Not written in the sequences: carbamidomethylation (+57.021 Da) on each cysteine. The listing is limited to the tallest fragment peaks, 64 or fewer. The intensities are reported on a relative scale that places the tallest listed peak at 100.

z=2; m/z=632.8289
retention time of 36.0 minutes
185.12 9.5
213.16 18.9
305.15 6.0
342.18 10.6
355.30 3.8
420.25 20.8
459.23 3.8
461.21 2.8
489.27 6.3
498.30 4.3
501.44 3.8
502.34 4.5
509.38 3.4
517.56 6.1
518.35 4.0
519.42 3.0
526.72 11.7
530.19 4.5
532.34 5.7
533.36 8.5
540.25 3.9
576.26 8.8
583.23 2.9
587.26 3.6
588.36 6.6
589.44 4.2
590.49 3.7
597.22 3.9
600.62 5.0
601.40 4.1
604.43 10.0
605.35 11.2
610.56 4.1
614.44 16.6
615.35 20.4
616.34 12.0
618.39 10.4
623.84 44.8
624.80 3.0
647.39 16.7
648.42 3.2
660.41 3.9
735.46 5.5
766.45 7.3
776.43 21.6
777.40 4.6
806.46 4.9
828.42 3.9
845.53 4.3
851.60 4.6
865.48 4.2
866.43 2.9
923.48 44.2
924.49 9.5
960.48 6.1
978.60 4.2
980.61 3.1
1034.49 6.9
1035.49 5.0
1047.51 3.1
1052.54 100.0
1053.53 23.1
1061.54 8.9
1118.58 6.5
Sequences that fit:
* LVEFENIDSAK | 0.99
Modified residues: none | Chemical formula: C56H89N13O20 | Calculated monoisotopic mass: 1263.6347 Da | Precursor mass error: +6.8 ppm | Bonds covered: 10 of 10 | Termini: one end was not made by the enzyme | Stretches of unproven order: none
Interpreted peaks:
305.15 → y3
420.25 → y4
533.36 → y5
647.39 → y6
776.43 → y7
923.48 → y8
1052.54 → y9
526.72 → y9^2
576.26 → y10^2
213.16 → b2
342.18 → b3
489.27 → b4
618.39 → b5
845.53 → b7
960.48 → b8
1047.51 → b9
1118.58 → b10
1034.49 → y9-H2O
828.42 → b7-NH3
185.12 → a2
623.84 → parent-H2O^2
648.42 → y6 M+1
777.40 → y7 M+1
924.49 → y8 M+1
1053.53 → y9 M+1

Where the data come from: Conditions of this sample: run type: standard; material: synthetic tryptic peptide pool. Instrument: Orbitrap Fusion ETD, CID. MS2 resolution: low (0.5 m/z tolerance). The sample consists of synthetic peptides.